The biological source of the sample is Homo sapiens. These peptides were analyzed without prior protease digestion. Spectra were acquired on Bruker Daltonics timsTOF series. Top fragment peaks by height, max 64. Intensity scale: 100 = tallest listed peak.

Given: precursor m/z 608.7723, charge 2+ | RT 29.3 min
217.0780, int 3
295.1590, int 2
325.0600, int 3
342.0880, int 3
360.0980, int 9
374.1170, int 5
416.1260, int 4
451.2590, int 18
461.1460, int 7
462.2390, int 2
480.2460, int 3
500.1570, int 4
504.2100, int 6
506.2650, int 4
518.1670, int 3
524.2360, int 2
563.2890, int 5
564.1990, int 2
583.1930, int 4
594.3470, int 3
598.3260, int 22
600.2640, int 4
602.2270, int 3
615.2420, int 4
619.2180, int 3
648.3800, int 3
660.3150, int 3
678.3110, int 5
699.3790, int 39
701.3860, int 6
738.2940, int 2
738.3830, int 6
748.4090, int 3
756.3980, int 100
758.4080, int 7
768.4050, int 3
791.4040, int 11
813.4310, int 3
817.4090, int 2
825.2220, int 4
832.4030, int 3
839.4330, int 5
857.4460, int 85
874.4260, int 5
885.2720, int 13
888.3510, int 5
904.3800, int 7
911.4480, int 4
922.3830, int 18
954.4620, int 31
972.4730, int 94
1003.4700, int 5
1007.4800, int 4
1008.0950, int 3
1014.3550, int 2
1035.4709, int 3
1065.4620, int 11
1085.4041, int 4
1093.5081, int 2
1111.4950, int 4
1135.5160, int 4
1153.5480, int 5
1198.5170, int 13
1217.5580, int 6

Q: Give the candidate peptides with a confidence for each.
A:
* DEDTGTFRIY (secure, 99%)

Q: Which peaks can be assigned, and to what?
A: 295.1590: y2; 451.2590: y3; 598.3260: y4; 699.3790: y5; 756.3980: y6; 857.4460: y7; 972.4730: y8; 360.0980: b3; 461.1460: b4; 518.1670: b5; 619.2180: b6; 922.3830: b8; 1035.4709: b9; 738.3830: y6-H2O; 839.4330: y7-H2O; 954.4620: y8-H2O; 342.0880: b3-H2O; 500.1570: b5-H2O; 904.3800: b8-H2O; 217.0780: a2; 1007.4800: a9; 600.2640: p-NH3^2+; 462.2390: internal GTFR

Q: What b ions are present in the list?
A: b3, b4, b5, b6, b8 and b9.

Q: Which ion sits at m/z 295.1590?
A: What appears at m/z 295.1590 is y2, namely the last 2 residues (IY), charge 1+.

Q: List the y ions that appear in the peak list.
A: y2, y3, y4, y5, y6, y7 and y8.